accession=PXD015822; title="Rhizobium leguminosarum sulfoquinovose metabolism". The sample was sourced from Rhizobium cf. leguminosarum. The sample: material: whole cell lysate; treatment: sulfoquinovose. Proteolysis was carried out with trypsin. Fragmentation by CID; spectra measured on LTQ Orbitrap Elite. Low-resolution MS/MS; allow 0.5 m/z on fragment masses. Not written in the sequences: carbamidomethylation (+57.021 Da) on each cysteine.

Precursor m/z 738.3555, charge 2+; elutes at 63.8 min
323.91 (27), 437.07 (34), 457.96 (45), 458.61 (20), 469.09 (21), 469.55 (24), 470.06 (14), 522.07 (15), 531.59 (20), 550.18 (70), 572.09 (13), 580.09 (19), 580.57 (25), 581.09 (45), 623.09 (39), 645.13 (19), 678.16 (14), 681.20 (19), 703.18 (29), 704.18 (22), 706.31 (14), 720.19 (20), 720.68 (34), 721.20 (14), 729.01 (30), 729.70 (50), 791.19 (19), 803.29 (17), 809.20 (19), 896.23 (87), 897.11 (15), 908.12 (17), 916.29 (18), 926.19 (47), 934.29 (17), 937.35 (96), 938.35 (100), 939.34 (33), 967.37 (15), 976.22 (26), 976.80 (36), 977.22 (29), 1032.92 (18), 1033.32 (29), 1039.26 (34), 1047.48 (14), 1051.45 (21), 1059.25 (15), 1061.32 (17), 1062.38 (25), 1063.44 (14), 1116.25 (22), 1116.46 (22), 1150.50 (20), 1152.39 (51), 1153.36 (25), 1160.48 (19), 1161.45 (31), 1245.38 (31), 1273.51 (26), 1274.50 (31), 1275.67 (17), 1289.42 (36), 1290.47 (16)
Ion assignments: y3 = 323.91 | y4 = 437.07 | y5 = 550.18 | y6 = 681.20 | y7 = 809.20 | y8 = 896.23 | y9 = 1059.25 | y10 = 1116.25 | y11 = 1245.38 | y11^2 = 623.09 | b5 = 580.09 | b8 = 926.19 | b9 = 1039.26 | b10 = 1152.39 | b11 = 1289.42 | b8-18 = 908.12 | precursor-18^2 = 729.01 | y8 isotope = 897.11 | b10 isotope = 1153.36 | b11 isotope = 1290.47
Best candidate: MVEGYSQMIIHPA
Confidence: 99%
Modified residues: none
Share of listed intensity explained: 36%
Cleavages seen: 10 of 12
Peptide ends: one end was not made by the enzyme
Stretches of unproven order: M1-V2, P12-A13